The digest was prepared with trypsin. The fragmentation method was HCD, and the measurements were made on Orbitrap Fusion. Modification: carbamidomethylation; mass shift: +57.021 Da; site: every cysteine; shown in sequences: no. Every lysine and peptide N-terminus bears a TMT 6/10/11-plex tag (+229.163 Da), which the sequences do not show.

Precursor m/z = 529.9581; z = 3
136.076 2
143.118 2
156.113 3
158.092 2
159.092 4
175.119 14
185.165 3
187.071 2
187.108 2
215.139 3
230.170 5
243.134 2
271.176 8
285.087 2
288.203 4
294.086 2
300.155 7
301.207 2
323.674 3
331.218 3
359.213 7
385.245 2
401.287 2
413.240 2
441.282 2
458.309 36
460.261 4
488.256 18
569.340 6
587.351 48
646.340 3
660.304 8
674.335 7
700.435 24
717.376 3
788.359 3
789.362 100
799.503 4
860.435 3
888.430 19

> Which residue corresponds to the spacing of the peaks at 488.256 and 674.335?
It works out to 186.079, which fits tryptophan (W) (residue mass 186.079).

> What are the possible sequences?
1) EEWDVIEGLIR - almost certain, 99%

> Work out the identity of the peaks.
  789.36 b4
  587.35 y5
  458.31 y4
  700.44 y6
  888.43 b5
  488.26 b2
  175.12 y1
  271.18 y2-17
  674.34 b3
  359.21 b1
  300.16 int(IEG)
  569.34 y5-18
  230.17 tag ion
  460.26 a2
  159.09 imm W
  288.20 y2
  799.50 y7
  860.44 a5
  215.14 int(IE-28)
  646.34 a3
  331.22 a1
  243.13 int(IE)
  441.28 y4-17
  158.09 y1-17
  187.07 int(EG)
  401.29 y3
  413.24 int(IEGL)

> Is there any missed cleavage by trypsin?
None were missed.